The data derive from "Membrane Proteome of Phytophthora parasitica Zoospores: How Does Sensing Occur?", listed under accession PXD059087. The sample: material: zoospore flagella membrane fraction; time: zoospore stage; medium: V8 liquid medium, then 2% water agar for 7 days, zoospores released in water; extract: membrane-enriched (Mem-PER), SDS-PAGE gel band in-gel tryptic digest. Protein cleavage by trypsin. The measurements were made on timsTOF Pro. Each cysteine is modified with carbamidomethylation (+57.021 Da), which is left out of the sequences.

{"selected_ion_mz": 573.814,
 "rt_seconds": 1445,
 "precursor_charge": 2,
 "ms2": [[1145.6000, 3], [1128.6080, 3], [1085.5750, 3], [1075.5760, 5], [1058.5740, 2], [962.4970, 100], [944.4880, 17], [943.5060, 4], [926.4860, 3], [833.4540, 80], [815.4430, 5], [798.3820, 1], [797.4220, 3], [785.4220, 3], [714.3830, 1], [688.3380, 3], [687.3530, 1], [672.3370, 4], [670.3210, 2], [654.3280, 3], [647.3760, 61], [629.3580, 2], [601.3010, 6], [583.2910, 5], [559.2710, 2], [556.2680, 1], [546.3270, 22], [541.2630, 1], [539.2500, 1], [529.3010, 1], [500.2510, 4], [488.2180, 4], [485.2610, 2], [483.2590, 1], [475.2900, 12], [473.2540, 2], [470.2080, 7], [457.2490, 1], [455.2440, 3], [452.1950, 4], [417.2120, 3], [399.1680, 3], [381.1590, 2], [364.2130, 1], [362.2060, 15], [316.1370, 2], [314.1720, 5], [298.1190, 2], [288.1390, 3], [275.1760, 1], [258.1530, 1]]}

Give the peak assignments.
y2	275.1760
b3	314.1720
y3	362.2060
y4	475.2900
internal EWTA	488.2180
b4	500.2510
y5-NH3	529.3010
y5	546.3270
b5-H2O	583.2910
b5	601.3010
y6-H2O	629.3580
y6	647.3760
b6-H2O	654.3280
b6	672.3370
b7	785.4220
y7-H2O	815.4430
y7	833.4540
y8-H2O	944.4880
y8	962.4970
y9	1075.5760

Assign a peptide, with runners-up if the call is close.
{"AIEWTAISQK": "confident, 99%"}